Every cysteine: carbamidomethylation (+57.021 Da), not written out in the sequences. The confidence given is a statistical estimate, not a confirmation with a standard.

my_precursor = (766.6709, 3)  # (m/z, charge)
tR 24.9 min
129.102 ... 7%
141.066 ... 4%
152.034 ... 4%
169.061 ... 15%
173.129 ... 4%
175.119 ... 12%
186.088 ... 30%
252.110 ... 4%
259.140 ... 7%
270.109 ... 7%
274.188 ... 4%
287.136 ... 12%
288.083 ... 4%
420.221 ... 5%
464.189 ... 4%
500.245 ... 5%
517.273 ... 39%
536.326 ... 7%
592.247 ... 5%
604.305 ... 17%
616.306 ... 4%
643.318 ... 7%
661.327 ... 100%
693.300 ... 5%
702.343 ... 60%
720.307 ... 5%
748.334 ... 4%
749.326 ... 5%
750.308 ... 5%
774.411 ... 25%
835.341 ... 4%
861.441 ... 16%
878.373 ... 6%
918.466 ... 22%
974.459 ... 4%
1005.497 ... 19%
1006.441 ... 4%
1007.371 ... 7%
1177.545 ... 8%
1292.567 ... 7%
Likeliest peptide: GQTPNHN(+0.98)QQDGDSGSLGSPSASR
How sure: about even, 45%
Next best: GQTPN(+0.98)HNQQDGDSGSLGSPSASR - less likely, 30%; GQTPNHNQ(+0.98)QDGDSGSLGSPSASR - less likely, 20%
Localization is not certain.
Protein: Sphingomyelin phosphodiesterase 3 (SMPD3, Q9NY59)
Taxon: Homo sapiens
Matched peaks, assuming the first:
* 661.327 = y7
* 517.273 = y5
* 186.088 = b2
* 774.411 = y8
* 918.466 = y10
* 1005.497 = y11
* 604.305 = y6
* 861.441 = y9
* 169.061 = b2-NH3
* 287.136 = b3
* 175.119 = y1
* 1177.545 = y13
* 1292.567 = y14
* 643.318 = y7-H2O
* 270.109 = b3-NH3
* 259.140 = y5++
* 878.373 = b8
* 592.247 = int(PNHN(+0.98)Q)
* 500.245 = y5-NH3
* 720.307 = int(PNHN(+0.98)QQ)
* 420.221 = y4
* 1006.441 = b9
* 288.083 = int(DGD)
* 464.189 = int(PNHN(+0.98))
* 252.110 = int(NH)

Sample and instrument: Species: Homo sapiens. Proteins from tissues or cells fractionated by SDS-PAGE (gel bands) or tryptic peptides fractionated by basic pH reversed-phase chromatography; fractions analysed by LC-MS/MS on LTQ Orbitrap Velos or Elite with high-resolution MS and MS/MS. Experimental condition: clinical group: histologically normal; time: adult; material: frontal cortex; extract: basic reversed-phase peptide fractionation; method: basic reversed-phase fractionation, LTQ Orbitrap Elite; fraction: 11. Digestion of the proteins employed trypsin. The fragments were produced by HCD.